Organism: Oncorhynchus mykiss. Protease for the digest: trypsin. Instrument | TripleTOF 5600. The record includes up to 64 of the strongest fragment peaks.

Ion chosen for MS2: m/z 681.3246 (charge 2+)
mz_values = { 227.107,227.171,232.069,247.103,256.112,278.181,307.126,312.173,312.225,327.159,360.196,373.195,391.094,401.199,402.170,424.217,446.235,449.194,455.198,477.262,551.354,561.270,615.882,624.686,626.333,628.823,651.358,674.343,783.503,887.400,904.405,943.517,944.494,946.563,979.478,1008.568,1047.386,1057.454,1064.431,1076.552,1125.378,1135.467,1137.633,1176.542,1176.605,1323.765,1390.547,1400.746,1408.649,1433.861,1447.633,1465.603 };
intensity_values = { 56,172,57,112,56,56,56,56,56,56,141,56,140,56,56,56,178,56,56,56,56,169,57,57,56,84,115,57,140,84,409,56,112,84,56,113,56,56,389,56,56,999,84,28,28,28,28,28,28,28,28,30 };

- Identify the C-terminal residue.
  Arginine, symbol R.

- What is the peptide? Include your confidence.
  LLAC[Carbamidomethyl]DDLDEAAR
How sure: very strong

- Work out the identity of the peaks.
  y10 at 1135.467; y8 at 904.405; y9 at 1064.431; y4 at 446.235; y5 at 561.270; int C[Carbamidomethyl]DD at 391.094; y6 at 674.343; y9-NH3 at 1047.386

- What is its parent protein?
  Succinate--CoA ligase [ADP-forming] subunit beta, mitochondrial (SUCLA2, A0A8C7NPP9), residues 468 to 479.

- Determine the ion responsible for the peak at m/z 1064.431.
  m/z 1064.431 is identified as y9, representing the last 9 residues (CDDLDEAAR), charge 1+.

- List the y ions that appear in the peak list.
  y4, y5, y6, y8, y9 and y10.

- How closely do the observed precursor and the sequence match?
  The calculated m/z comes out at 681.3219, for an error of +3.9 ppm.